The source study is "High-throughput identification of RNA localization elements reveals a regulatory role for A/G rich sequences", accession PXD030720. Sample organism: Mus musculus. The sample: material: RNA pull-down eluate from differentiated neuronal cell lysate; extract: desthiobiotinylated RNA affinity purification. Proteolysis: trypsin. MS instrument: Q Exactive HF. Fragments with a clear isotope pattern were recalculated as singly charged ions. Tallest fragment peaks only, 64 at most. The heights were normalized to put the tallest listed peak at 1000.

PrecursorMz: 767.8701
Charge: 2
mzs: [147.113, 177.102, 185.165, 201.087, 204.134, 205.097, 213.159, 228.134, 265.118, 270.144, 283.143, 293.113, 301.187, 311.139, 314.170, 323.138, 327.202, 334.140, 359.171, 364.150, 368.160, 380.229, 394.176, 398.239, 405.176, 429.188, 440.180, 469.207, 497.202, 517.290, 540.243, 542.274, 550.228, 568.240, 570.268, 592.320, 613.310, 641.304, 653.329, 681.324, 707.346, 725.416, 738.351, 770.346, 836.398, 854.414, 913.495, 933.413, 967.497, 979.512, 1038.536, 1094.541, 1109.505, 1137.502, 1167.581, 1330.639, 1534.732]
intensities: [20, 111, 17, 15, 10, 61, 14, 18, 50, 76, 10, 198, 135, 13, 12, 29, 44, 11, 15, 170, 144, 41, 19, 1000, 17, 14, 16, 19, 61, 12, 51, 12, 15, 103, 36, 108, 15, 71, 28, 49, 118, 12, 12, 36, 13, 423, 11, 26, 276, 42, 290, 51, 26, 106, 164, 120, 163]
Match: GFYEALFDGHPPGK (0.99)
PTMs: none
Calculated mass: 1533.7252 Da
Precursor mass error: +0.3 ppm
Bonds covered: 11 of 13
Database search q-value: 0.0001
Precursor neutral mass: 1533.726 Da
Residues whose order the peaks leave open: G1-F2, G9-H10
Fragment matches: {"147.113": "y1+", "177.102": "a2+", "201.087": "int. EA", "204.134": "y2+", "205.097": "b2+", "265.118": "int. YE-CO", "283.143": "int. FY-CO", "293.113": "int. YE", "301.187": "y3+", "311.139": "int. FY", "314.170": "int. EAL", "364.150": "int. YEA", "368.160": "b3+", "380.229": "y4-H2O+", "398.239": "y4+", "440.180": "int. FYE", "469.207": "a4+", "497.202": "b4+", "540.243": "a5+", "550.228": "b5-H2O+", "568.240": "b5+", "592.320": "y6+", "653.329": "a6+", "681.324": "b6+", "707.346": "y7+", "836.398": "y8-H2O+", "854.414": "y8+", "967.497": "y9+", "1038.536": "y10+", "1109.505": "a10+", "1137.502": "b10+", "1167.581": "y11+", "1330.639": "y12+", "1534.732": "parent+"}